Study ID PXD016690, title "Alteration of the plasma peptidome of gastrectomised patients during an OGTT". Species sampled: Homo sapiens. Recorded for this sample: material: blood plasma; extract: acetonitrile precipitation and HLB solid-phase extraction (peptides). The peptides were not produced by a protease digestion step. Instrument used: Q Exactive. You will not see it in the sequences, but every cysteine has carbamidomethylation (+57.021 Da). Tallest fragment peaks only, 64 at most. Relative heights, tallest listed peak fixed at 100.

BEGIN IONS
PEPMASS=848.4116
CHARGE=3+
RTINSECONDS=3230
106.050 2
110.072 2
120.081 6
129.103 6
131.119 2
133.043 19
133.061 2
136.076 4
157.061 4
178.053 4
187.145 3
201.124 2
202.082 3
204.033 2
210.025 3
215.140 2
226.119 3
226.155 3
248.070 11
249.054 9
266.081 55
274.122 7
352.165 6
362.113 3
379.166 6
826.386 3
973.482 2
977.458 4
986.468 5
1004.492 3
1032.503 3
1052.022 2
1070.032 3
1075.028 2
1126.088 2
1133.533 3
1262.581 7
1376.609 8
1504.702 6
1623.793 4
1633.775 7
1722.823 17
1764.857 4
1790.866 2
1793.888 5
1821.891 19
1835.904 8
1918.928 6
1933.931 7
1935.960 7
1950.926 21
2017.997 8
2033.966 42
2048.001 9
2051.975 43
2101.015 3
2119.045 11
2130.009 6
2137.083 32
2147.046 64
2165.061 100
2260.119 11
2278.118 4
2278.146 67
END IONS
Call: SNCFAIRHFENKFAVETLICS (confidence 0.99)
Chemical formula: C112H171N31O33S2
Calculated monoisotopic mass: 2542.2097 Da
Error: +1.3 ppm
Cleavages seen: 15 of 20
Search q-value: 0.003
From protein: Integral membrane protein 2B (ITM2B, Q9Y287)
Location: 246-266
Neutral mass: 2542.213 Da
Peak annotations:
| m/z | ion |
|---|---|
| 106.050 | y1 |
| 110.072 | imm. H |
| 120.081 | imm. F |
| 133.043 | imm. C(cam) |
| 187.145 | int(TL-CO) |
| 202.082 | b2 |
| 215.140 | int(TL) |
| 248.070 | y2-H2O |
| 266.081 | y2 |
| 274.122 | int(IC) |
| 362.113 | b3 |
| 379.166 | y3 |
| 826.386 | b13 2+ |
| 986.468 | b8 |
| 1133.533 | b9 |
| 1262.581 | b10 |
| 1376.609 | b11 |
| 1504.702 | b12 |
| 1633.775 | b13-H2O |
| 1722.823 | b14 |
| 1793.888 | a15 |
| 1821.891 | b15 |
| 1950.926 | b16 |
| 2017.997 | y17-NH3 |
| 2033.966 | b17-H2O |
| 2051.975 | b17 |
| 2147.046 | b18-H2O |
| 2165.061 | b18 |
| 2260.119 | b19-H2O |
| 2278.146 | b19 |